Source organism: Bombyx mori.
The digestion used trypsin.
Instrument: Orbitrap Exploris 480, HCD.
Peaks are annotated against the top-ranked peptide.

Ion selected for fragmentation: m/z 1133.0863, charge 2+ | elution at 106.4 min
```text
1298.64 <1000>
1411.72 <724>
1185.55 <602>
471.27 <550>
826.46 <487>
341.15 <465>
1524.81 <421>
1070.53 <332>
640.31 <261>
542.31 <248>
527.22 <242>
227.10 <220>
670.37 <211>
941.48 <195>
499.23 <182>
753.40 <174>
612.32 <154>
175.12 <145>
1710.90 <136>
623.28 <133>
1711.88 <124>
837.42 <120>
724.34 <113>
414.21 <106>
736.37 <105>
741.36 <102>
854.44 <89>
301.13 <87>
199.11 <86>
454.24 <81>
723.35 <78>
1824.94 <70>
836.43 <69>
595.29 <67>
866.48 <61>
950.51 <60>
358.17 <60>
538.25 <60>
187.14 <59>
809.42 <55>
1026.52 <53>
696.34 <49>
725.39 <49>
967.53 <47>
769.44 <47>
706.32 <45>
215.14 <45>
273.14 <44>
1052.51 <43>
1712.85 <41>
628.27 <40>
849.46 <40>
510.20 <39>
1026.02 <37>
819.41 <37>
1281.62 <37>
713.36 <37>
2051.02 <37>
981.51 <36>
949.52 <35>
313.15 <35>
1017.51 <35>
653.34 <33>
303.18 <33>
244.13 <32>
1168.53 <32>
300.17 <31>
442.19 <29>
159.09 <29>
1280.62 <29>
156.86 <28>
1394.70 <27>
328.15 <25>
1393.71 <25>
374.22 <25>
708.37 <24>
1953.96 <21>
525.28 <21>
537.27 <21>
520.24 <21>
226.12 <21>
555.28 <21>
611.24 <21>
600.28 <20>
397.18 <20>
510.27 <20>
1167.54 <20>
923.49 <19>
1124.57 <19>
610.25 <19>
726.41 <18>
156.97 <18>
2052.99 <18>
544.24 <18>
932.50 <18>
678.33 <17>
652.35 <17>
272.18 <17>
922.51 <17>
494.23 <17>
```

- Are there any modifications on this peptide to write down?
  Reportable modification: yes; deamidation on N12.

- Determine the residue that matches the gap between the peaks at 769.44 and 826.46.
  With a residue mass of 57.02, glycine (G) matches the gap of 57.02.

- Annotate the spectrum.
  175.12 is y1; 303.18 is y2; 374.22 is y3; 471.27 is y4; 542.31 is y5; 670.37 is y6; 769.44 is y7; 826.46 is y8; 941.48 is y9; 1070.53 is y10; 1185.55 is y11; 1298.64 is y12; 1411.72 is y13; 1524.81 is y14; 1710.90 is y15; 1824.94 is y16; 1953.96 is y17; 2051.02 is y18; 1026.02 is y18^2; 215.14 is b2; 555.28 is b5; 741.36 is b6; 854.44 is b7; 967.53 is b8; 454.24 is y4-NH3; 525.28 is y5-NH3; 653.34 is y6-NH3; 809.42 is y8-NH3; 1052.51 is y10-H2O; 1167.54 is y11-H2O; 1168.53 is y11-NH3; 1280.62 is y12-H2O; 1281.62 is y12-NH3; 1393.71 is y13-H2O; 1394.70 is y13-NH3; 1017.51 is y18-NH3^2; 537.27 is b5-H2O; 538.25 is b5-NH3; 723.35 is b6-H2O; 724.34 is b6-NH3; 836.43 is b7-H2O; 837.42 is b7-NH3; 949.52 is b8-H2O; 950.51 is b8-NH3; 187.14 is a2; 713.36 is a6; 1124.57 is p-NH3^2; 199.11 is internal-TP; 227.10 is internal-PE; 272.18 is internal-WL-CO; 273.14 is internal-NW-CO; 300.17 is internal-WL; 301.13 is internal-NW; 328.15 is internal-TPE; 341.15 is internal-PEN; 414.21 is internal-NWL; 442.19 is internal-TPEN; 527.22 is internal-PENW; 640.31 is internal-PENWL; 753.40 is internal-PENWLI; 159.09 is imm W; 1026.52 is y18^2 iso1

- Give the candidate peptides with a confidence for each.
  1) LTPENWLILDEN[+0.9840]GVQAPAQR: 99%